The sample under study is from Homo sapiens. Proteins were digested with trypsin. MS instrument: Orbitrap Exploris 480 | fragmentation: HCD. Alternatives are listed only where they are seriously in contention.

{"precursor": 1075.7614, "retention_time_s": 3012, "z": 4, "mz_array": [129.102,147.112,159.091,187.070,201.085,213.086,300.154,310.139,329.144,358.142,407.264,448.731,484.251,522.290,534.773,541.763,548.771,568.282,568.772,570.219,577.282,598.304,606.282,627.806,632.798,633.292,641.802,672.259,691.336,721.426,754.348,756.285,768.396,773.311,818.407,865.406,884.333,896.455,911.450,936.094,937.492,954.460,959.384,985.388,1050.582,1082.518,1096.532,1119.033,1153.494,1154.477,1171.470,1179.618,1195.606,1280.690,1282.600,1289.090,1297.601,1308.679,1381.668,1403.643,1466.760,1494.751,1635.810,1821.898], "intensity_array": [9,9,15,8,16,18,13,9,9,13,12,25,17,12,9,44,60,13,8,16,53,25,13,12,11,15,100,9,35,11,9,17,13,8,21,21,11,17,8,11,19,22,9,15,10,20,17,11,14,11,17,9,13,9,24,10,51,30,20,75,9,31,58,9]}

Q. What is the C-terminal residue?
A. Lysine, written K.

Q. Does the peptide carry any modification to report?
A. The answer is no.

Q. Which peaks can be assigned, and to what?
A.
y1: 147.112
y3: 407.264
y4: 522.290
y6: 721.426
y8: 937.492
y9: 1050.582
y10: 1179.618
y11: 1308.679
y14: 1635.810
y14^2: 818.407
y15: 1821.898
y15^2: 911.450
y19^2: 1119.033
y22^2: 1297.601
y22^3: 865.406
y24^2: 1403.643
y24^3: 936.094
b2: 187.070
b7: 754.348
b9: 954.460
b10: 1082.518
b10^2: 541.763
b11^2: 577.282
b12: 1282.600
b12^2: 641.802
b13: 1381.668
b13^2: 691.336
b14: 1494.751
y1-H2O: 129.102
y22-NH3^2: 1289.090
b11-H2O^2: 568.282
b11-NH3^2: 568.772
b12-H2O^2: 632.798
b12-NH3^2: 633.292
a14: 1466.760
internal AE: 201.085
internal DP: 213.086
internal AEV: 300.154
internal PDP: 310.139
internal QAE: 329.144
internal PME: 358.142
internal PDPME: 570.219
imm(W): 159.091

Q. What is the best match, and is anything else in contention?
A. ADPGRQESLQAEVIPDPMEGEQTWPTEEELSEAKDFLK [99%]

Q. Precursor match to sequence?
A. The calculated m/z is 1075.7614, so the error is 0.0 ppm.

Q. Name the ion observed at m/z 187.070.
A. Ion: b2. m/z: 187.070. Corresponds to the first 2 residues (AD), charge 1+.

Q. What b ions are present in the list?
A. b2, b7, b9, b10, b11, b12, b13 and b14.